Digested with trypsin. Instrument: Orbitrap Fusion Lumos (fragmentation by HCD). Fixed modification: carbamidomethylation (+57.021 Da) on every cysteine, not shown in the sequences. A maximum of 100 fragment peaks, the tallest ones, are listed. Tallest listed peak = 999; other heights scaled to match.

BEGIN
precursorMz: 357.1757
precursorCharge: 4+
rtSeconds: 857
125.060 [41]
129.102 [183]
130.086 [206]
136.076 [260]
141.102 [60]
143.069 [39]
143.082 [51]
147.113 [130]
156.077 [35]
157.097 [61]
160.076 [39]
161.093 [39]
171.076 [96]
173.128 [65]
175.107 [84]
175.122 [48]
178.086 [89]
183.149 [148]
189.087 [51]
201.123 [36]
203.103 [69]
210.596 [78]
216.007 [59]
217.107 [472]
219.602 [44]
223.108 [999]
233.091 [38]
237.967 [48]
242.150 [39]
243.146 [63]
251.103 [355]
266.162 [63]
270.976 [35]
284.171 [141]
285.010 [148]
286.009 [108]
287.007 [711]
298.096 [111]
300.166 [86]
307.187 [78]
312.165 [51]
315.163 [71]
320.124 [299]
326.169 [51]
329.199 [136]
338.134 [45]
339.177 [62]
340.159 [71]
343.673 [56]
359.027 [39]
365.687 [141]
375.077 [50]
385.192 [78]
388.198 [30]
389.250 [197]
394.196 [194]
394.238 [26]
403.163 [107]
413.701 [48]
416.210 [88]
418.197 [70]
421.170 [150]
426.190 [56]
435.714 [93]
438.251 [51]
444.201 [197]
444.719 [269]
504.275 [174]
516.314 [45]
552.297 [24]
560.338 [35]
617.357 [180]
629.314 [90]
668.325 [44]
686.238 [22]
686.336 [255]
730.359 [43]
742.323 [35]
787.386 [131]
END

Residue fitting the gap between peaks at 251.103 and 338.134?
A gap of 87.031 fits serine (S), residue mass 87.032.

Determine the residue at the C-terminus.
K = lysine.

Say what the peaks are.
147.113 y1 +K, 284.171 y2 +H, 444.201 y3 +C, 686.336 y4 +K[GG], 343.673 y4++, 787.386 y5 +T, 394.196 y5++, 444.719 y6++ +T, 251.103 b2 +SY, 338.134 b3 +S, 129.102 y1-H2O, 130.086 y1-NH3, 266.162 y2-H2O, 426.190 y3-H2O, 668.325 y4-H2O, 385.192 y5-H2O++, 435.714 y6-H2O++, 233.091 b2-H2O, 320.124 b3-H2O, 421.170 b4-H2O, 223.108 a2, 161.093 int(ST-CO), 171.076 int(ST-H2O), 173.128 int(TV-CO), 175.107 int(TT-CO), 189.087 int(ST), 201.123 int(TV), 203.103 int(TT), 298.096 int(CH), 136.076 Y immonium

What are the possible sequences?
SYSTVTTK[GG]CHK (99%)

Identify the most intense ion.
m/z 223.108 is assigned as a2, that is, the first 2 residues (SY), charge 1+, minus CO.

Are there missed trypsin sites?
No.

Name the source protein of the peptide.
Titin (Ttn, A2ASS6), residues 22702 to 22712.

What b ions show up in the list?
b2 and b3.